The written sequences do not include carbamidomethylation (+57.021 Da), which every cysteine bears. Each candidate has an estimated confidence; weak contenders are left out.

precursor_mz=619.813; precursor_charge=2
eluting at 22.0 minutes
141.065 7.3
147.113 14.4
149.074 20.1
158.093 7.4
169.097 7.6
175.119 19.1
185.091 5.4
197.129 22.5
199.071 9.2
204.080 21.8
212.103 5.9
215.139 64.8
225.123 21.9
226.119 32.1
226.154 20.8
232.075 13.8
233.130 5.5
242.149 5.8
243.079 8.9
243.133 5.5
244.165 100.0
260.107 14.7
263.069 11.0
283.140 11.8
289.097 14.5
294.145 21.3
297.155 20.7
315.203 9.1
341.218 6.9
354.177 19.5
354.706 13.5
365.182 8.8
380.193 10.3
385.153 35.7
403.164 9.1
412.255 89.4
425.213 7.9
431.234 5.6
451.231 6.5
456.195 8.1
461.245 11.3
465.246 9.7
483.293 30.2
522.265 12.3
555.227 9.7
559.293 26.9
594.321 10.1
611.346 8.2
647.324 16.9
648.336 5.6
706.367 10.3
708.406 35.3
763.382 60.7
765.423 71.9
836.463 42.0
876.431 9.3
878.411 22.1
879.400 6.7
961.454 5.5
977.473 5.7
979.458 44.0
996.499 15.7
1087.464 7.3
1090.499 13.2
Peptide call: ELCAGPQAPAPK, very high, 99%
Modifications: only the fixed ones | Bonds covered: 10 of 11 | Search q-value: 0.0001 | Source protein: Multifunctional tryptophan biosynthesis protein (MMYC01_204301, A0A175W6V1) | Location: 507-518 | Taxon: Madurella mycetomatis | Observed mass: 1237.611 Da | Order taken from the database: E1-L2
Ions assigned: 147.113 y1 | 169.097 AP internal | 204.080 CA-CO internal | 215.139 a2 | 225.123 b2-H2O | 226.119 PQ internal | 226.154 y2-H2O | 232.075 CA internal | 243.133 b2 | 244.165 y2 | 283.140 GPQ internal | 289.097 CAG internal | 297.155 PQA internal | 315.203 y3 | 354.177 AGPQ internal | 354.706 y7++ | 385.153 b3-H2O | 403.164 b3 | 412.255 y4 | 456.195 b4-H2O | 465.246 PQAPA internal | 483.293 y5 | 594.321 y6-NH3 | 611.346 y6 | 708.406 y7 | 765.423 y8 | 836.463 y9 | 979.458 y10-NH3 | 996.499 y10

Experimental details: Sample from Madurella mycetomatis. Sample conditions: strain: MM55; material: mycelia; treatment: iron limitation; time: 7 days; medium: iron-deplete yeast nitrogen base with glucose and glutamine, pH 6.5; extract: SDS lysate, FASP tryptic digest. Cleaved with trypsin. Which instrument and fragmentation? Q Exactive and HCD.